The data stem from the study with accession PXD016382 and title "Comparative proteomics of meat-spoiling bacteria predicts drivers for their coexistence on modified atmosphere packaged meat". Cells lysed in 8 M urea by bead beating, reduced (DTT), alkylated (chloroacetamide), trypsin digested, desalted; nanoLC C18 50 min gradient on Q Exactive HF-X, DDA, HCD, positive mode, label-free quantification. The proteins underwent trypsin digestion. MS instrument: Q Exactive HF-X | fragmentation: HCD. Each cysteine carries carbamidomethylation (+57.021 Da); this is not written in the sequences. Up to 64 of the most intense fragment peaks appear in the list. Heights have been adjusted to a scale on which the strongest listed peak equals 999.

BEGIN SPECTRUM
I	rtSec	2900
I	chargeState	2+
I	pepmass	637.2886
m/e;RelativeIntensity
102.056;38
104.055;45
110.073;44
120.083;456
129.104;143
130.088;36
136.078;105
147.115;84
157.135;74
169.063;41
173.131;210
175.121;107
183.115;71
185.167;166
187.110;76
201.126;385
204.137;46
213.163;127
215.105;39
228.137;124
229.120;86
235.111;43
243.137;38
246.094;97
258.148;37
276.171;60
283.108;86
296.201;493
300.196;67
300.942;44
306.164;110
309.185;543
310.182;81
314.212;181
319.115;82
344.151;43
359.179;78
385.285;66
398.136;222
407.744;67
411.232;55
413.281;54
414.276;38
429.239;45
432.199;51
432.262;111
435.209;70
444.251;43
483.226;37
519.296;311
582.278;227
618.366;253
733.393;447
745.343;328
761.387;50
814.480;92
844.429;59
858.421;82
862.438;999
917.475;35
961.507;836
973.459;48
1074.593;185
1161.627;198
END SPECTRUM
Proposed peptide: EGNDLYFEMR - confident, 99%
Molecular formula: C55H80N14O19S; Theoretical neutral mass: 1272.5445 Da; Precursor mass error: +14.2 ppm; Matched intensity: 20%; Taxon: Carnobacterium divergens; Neutral mass: 1272.563 Da
Ion assignments: [(102.06, "a1"), (104.06, "Imm-M"), (120.08, "Imm-F"), (136.08, "Imm-Y"), (169.06, "b2-H2O"), (175.12, "y1"), (283.11, "b3-H2O"), (306.16, "y2"), (398.14, "b4-H2O"), (435.21, "y3"), (582.28, "y4"), (745.34, "y5"), (858.42, "y6"), (973.46, "y7")]
Probable co-eluting peptide: ISIVEDVSGVTR (2+), giving b2 201.13, y2 276.17, b3 314.21, b4 413.28, y4 432.26, y5 519.30, y6 618.37, y7 733.39, y8 862.44, y9 961.51, y10 1074.59, y11 1161.63